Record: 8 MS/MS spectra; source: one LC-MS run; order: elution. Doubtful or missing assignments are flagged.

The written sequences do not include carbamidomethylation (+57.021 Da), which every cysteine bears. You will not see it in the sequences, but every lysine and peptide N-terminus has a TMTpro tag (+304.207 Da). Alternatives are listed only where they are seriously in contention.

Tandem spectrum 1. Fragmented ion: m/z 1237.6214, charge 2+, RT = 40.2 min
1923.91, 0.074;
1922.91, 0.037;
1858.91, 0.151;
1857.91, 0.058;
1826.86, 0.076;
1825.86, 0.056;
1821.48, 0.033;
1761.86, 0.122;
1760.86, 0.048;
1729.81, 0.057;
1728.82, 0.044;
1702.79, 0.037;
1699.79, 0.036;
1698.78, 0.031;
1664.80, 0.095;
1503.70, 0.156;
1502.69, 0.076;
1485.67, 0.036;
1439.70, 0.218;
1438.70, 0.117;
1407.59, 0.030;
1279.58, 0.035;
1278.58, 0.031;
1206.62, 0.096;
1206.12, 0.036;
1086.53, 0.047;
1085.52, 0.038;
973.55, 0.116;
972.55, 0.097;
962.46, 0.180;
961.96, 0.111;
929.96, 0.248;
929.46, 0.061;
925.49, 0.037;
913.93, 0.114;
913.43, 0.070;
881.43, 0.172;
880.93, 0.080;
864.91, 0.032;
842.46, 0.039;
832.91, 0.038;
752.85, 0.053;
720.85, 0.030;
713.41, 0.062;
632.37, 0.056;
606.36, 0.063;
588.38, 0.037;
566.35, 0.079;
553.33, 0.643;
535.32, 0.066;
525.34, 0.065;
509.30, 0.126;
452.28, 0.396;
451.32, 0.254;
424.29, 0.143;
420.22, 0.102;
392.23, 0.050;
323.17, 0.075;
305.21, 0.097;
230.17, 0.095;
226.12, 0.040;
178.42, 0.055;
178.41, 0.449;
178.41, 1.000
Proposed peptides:
- FTPPPQPQQCM[+15.9949]EFDK, 99%
Mods: oxidation on M11
Theoretical neutral mass: 2473.2267 Da
Matched intensity: 38%
Cleavages seen: 7 of 14
Species: Homo sapiens
Marked peaks: tag ion (305.21), int. PPQ (323.17), int. PPPQ (420.22), a1 (424.29), y1 (451.32), b1 (452.28), a2 (525.34), b2-H2O (535.32), b2 (553.33), y2 (566.35), b3-H2O (632.37), y3 (713.41), y4 (842.46), y5-CH4SO (925.49), b6 (972.55), b6 isotope (973.55), y6-CH4SO (1085.52), y6-CH4SO isotope (1086.53), y9-CH4SO (1438.70), y9-NH3 (1485.67), y9 (1502.69), y12-CH4SO (1760.86), y13-CH4SO (1857.91)

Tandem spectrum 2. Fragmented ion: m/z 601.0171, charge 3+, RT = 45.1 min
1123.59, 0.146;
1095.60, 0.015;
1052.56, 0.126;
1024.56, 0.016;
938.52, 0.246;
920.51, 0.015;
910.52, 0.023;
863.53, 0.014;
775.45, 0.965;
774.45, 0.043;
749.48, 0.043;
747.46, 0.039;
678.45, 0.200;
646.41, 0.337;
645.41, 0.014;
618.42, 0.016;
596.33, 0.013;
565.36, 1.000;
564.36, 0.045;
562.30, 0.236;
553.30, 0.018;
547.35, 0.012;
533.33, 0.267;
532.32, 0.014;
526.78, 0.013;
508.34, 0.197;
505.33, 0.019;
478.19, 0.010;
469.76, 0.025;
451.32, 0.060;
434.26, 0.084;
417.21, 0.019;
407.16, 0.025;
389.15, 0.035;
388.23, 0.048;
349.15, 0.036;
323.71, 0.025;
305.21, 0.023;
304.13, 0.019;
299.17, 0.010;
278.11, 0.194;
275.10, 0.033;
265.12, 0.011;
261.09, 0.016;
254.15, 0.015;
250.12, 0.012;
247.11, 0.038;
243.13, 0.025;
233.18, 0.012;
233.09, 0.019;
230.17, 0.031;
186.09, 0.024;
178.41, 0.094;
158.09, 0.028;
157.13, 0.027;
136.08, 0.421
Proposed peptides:
- EVLEYNAIGGK, 99%
Mods: only the fixed ones
Theoretical neutral mass: 1800.0278 Da
Matched intensity: 85%
Cleavages seen: 10 of 10
Species: Homo sapiens
Marked peaks: imm Y (136.08), int. NA-CO (158.09), int. NA (186.09), int. LE (243.13), int. YN-CO (250.12), int. YN (278.11), int. NAI (299.17), tag ion (305.21), int. YNA (349.15), int. EYN-H2O (389.15), int. EYN (407.16), b1 (434.26), y1 (451.32), int. EYNA (478.19), a2 (505.33), y2 (508.34), b2 (533.33), y3-H2O (547.35), y3 (565.36), a3 (618.42), b3 (646.41), y4 (678.45), a4 (747.46), y5 (749.48), b4 (775.45), y6 (863.53), a5 (910.52), b5-H2O (920.51), b5 (938.52), a6 (1024.56), b6 (1052.56), a7 (1095.60), b7 (1123.59)

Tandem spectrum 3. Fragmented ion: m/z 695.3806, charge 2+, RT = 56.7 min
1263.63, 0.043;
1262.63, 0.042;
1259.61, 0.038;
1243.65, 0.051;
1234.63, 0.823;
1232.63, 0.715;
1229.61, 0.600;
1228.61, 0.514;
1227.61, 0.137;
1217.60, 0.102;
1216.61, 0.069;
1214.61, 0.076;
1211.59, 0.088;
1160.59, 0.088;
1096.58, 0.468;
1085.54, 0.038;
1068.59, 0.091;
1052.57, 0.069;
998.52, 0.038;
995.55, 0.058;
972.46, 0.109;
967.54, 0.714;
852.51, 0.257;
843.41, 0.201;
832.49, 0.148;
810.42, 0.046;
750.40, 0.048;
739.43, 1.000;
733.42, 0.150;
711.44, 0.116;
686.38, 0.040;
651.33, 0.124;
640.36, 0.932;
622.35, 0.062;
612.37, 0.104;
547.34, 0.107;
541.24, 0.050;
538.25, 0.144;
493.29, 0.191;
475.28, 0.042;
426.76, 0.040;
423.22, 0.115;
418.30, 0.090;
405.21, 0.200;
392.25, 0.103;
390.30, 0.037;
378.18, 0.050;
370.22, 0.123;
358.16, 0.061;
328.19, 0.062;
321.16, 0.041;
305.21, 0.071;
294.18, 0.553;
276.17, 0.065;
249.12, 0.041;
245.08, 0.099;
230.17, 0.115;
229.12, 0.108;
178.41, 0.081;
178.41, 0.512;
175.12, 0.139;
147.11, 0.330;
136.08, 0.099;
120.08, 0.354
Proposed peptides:
- LEWVYGYR, 90%
Mods: only the fixed ones
Theoretical neutral mass: 1388.7413 Da
Matched intensity: 12%
Cleavages seen: 7 of 7
Marked peaks: imm Y (136.08), y1 (175.12), tag ion (305.21), y2-NH3 (321.16), y3-NH3 (378.18), a1 (390.30), b1 (418.30), y4-NH3 (541.24), b2 (547.34), parent-H2O(2+) (686.38), b3 (733.42), b4 (832.49), y6 (843.41), y7 (972.46), b5 (995.55), b6 (1052.57)

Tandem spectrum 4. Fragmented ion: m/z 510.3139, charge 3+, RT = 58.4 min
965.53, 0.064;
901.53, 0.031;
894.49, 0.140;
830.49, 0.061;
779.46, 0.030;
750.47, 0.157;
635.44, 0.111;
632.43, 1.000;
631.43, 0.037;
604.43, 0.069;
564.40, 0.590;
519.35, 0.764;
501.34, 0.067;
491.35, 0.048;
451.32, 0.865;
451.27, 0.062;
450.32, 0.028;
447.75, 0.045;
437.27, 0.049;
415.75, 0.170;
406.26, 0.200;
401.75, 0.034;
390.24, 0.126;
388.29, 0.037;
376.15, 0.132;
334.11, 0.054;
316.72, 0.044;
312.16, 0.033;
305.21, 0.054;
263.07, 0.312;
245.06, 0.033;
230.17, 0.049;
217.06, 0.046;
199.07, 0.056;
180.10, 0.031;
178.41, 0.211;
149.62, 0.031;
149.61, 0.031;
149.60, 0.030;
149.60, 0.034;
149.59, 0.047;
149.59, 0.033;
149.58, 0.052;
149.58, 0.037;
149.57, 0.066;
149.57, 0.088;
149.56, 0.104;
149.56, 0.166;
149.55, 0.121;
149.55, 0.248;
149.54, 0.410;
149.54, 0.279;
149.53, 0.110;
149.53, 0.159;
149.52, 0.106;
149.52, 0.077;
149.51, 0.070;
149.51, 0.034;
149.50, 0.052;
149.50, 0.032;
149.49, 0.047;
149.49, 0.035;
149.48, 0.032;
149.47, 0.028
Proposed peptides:
- TLLM[+15.9949]DALK, 99%
Mods: oxidation on M4
Theoretical neutral mass: 1527.9191 Da
Matched intensity: 57%
Cleavages seen: 7 of 7
Species: Homo sapiens
Marked peaks: int. M[+15.9949]D (263.07), tag ion (305.21), int. M[+15.9949]DA (334.11), int. LM[+15.9949]D (376.15), b1 (406.26), y1 (451.32), a2 (491.35), b2-H2O (501.34), b2 (519.35), y2 (564.40), a3 (604.43), b3 (632.43), y3 (635.44), y4 (750.47), b4 (779.46), b5-CH4SO (830.49), b5 (894.49), b6-CH4SO (901.53), b6 (965.53)

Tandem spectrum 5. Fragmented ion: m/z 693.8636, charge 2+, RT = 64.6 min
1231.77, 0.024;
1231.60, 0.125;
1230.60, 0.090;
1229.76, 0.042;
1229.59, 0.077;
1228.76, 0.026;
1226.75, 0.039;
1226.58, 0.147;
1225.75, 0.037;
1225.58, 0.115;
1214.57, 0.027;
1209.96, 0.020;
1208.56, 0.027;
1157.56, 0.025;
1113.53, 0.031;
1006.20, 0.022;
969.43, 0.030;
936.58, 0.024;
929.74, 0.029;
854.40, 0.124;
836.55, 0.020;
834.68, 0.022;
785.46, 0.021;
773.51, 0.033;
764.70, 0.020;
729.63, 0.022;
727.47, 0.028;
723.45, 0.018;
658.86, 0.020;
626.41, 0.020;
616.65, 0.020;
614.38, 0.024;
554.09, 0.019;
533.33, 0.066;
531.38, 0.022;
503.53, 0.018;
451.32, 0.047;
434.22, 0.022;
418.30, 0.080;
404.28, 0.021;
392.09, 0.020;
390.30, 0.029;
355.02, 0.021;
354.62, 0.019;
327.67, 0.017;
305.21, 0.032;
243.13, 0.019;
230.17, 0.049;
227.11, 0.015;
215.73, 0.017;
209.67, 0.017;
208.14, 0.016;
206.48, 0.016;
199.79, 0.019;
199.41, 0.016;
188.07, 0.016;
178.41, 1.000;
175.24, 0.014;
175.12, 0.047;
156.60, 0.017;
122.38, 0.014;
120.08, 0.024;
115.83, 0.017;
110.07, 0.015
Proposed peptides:
- LDIFCCVR, 90%
Mods: only the fixed ones
Theoretical neutral mass: 1385.7120 Da
Matched intensity: 15%
Cleavages seen: 5 of 7
Species: Homo sapiens
Marked peaks: imm F (120.08), y1 (175.12), tag ion (305.21), a1 (390.30), b1 (418.30), y3 (434.22), b2 (533.33), y6 (854.40), y7 (969.43), b6 (1113.53)

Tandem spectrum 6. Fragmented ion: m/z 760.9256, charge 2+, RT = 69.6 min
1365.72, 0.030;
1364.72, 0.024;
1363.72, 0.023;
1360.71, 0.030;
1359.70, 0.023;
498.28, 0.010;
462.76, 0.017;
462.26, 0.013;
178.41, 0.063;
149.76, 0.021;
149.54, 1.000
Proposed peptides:
- YIFVENLYR, 60%
Marked peaks: -

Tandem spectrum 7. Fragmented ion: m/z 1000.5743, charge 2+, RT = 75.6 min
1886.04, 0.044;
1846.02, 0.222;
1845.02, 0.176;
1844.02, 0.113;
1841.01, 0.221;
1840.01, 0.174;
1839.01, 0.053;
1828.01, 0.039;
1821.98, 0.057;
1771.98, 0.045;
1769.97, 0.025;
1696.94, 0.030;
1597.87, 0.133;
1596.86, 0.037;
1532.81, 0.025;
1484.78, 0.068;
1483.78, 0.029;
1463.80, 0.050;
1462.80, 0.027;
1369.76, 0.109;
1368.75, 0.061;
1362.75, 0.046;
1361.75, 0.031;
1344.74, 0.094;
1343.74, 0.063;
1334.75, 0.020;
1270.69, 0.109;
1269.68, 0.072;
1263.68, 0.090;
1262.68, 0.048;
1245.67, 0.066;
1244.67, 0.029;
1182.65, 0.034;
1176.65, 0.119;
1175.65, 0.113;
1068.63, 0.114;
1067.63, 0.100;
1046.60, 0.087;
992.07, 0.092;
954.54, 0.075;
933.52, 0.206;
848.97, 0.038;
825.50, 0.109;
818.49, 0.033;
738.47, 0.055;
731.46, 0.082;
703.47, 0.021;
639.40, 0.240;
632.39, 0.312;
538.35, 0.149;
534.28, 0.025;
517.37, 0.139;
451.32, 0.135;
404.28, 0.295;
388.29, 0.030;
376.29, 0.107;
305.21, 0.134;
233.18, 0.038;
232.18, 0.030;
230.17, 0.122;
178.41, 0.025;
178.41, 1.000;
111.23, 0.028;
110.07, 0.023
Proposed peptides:
- VLDVSDLESVTSK, 99%
Mods: only the fixed ones
Theoretical neutral mass: 1999.1334 Da
Matched intensity: 52%
Cleavages seen: 12 of 12
Species: Homo sapiens
Marked peaks: tag ion (305.21), a1 (376.29), b1 (404.28), y1 (451.32), b2 (517.37), y2 (538.35), b3 (632.39), y3 (639.40), a4 (703.47), b4 (731.46), y4 (738.47), b5 (818.49), y5 (825.50), b6 (933.52), y6 (954.54), parent-NH3(2+) (992.07), b7 (1046.60), y7 (1067.63), y7 isotope (1068.63), b8 (1175.65), b8 isotope (1176.65), y8 (1182.65), b9-H2O (1244.67), b9 (1262.68), y9 (1269.68), y9 isotope (1270.69), b10-H2O (1343.74), b10-H2O isotope (1344.74), b10 (1361.75), b10 isotope (1362.75), y10 (1368.75), b11 (1462.80), y11 (1483.78), y12 (1596.86)

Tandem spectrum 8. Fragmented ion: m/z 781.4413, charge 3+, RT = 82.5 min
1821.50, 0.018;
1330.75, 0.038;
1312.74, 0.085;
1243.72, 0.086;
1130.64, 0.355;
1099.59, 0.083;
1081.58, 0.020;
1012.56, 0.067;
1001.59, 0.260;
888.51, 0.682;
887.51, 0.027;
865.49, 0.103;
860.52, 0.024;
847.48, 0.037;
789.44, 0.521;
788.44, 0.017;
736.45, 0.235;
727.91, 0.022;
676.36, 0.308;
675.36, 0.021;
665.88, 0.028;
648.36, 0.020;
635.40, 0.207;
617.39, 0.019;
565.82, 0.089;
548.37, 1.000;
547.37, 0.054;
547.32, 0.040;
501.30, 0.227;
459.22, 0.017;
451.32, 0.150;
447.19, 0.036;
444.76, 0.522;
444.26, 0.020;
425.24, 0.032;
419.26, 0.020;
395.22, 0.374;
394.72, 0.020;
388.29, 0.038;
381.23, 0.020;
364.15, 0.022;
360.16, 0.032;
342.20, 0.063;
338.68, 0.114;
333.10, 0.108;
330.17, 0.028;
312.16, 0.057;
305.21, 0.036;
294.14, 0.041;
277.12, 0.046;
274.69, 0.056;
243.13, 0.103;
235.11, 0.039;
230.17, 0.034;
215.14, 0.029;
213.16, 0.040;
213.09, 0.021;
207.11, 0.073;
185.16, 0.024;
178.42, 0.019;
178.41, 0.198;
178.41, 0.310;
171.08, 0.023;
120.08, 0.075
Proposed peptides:
- NQEIVIEISFETSPK, 99%
Mods: only the fixed ones
Theoretical neutral mass: 2341.3026 Da
Matched intensity: 67%
Cleavages seen: 14 of 14
Species: Homo sapiens
Marked peaks: imm F (120.08), int. IV-CO (185.16), int. SF-CO (207.11), int. IV (213.16), int. EI-CO (215.14), int. SF (235.11), int. EI (243.13), y2(2+) (274.69), int. FE (277.12), tag ion (305.21), int. EIS-H2O (312.16), int. EIS (330.17), int. EIV (342.20), int. SFE (364.15), b1 (419.26), y1 (451.32), b2 (547.32), y2 (548.37), y3-H2O (617.39), y3 (635.40), a3 (648.36), b3 (676.36), y10(2+) (727.91), y4 (736.45), b4 (789.44), y5-H2O (847.48), a5 (860.52), y5 (865.49), b5 (888.51), b6 (1001.59), y6 (1012.56), y7-H2O (1081.58), y7 (1099.59), b7 (1130.64), b8 (1243.72), b9-H2O (1312.74), b9 (1330.75)

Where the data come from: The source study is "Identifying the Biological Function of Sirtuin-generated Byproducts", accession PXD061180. Organism of origin: Homo sapiens. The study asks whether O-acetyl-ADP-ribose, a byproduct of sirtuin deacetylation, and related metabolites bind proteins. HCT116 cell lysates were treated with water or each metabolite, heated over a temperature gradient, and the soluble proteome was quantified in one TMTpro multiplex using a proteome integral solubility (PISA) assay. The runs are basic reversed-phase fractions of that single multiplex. Cleaved with trypsin. Fragmentation by HCD; spectra measured on Orbitrap Fusion Lumos.